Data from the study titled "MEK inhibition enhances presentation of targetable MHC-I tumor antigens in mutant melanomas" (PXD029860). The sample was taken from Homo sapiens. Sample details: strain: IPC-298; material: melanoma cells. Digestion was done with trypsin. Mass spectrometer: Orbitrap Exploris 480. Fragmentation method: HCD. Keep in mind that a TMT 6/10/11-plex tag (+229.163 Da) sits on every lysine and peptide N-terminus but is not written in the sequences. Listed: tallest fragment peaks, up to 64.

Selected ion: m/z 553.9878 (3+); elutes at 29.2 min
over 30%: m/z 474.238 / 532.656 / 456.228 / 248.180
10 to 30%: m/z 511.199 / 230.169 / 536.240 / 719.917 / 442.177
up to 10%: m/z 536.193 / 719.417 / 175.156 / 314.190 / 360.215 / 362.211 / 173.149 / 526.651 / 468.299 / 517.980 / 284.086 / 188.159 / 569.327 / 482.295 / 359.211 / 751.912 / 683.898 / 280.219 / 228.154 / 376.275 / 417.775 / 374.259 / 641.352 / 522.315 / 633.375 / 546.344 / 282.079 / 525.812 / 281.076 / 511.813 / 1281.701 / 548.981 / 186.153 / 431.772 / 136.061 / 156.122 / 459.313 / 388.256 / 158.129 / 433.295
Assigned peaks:
532.656	precursor-CH4SO+++
230.169	cleaved tag
569.327	b7++
482.295	b5++
376.275	y1
633.375	y4-CH4SO
546.344	y3-CH4SO
525.812	b6++
431.772	b4++
459.313	y2-CH4SO
388.256	b3++
Match: KSTSTSSM(ox)K
Estimated confidence: 80%
Neutral mass: 1658.942 Da